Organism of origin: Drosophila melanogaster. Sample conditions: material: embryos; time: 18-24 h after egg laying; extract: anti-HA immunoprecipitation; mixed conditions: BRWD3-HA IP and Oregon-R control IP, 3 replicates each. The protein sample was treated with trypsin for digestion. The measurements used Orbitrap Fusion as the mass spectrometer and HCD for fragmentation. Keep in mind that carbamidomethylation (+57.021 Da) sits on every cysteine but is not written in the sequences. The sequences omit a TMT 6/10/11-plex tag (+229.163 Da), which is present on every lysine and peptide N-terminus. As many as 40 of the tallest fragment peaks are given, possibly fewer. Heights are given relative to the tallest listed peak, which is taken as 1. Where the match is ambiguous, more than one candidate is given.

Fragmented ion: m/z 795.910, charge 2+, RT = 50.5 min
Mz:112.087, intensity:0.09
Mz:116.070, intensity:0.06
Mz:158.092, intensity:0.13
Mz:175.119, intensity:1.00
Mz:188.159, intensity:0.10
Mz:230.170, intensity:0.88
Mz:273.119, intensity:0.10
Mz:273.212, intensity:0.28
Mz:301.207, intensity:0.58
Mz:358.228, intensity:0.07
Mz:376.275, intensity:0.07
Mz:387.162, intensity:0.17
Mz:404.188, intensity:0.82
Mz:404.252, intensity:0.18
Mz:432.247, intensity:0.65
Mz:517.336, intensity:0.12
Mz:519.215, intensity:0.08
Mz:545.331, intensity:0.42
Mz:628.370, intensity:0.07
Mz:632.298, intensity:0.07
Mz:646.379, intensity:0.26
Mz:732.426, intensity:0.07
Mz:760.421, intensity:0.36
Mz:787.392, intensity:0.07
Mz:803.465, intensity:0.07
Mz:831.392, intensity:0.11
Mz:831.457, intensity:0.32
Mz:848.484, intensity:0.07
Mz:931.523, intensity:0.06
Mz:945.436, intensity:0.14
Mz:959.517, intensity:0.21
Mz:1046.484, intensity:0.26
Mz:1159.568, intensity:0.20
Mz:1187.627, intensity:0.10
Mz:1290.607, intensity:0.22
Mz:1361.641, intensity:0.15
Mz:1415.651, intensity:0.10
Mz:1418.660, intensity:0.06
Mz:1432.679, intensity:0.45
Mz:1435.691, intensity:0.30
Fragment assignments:
y1 +R	175.119
y3 +ND	404.188
y4 +D	519.215
y5 +L	632.298
y7 +AQ	831.392
y8 +N	945.436
y9 +T	1046.484
y10 +I	1159.568
y11 +M	1290.607
b1 +A	301.207
b2 +M	432.247
b3 +I	545.331
b4 +T	646.379
b5 +N	760.421
b6 +A	831.457
b7 +Q	959.517
b9 +LD	1187.627
y1-NH3	158.092
y2-NH3	273.119
y3-NH3	387.162
b4-H2O	628.370
a1	273.212
a2	404.252
a3	517.336
a5	732.426
a6	803.465
a7	931.523
precursor-NH3^2	787.392
immonium R-NH3	112.087
whole tag	230.170
Candidates, best first:
- AMITNAQLDNDR | 0.99
PTMs: only the fixed ones
Calculated mass: 1589.8034 Da
Share of listed intensity explained: 85%
Bonds covered: 10 of 11
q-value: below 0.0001
Protein match: LD07988p (Dmel\CG8578, Q9VXN3)
Protein positions: 133-144
Protein's organism: Drosophila melanogaster
Precursor neutral mass: 1589.805 Da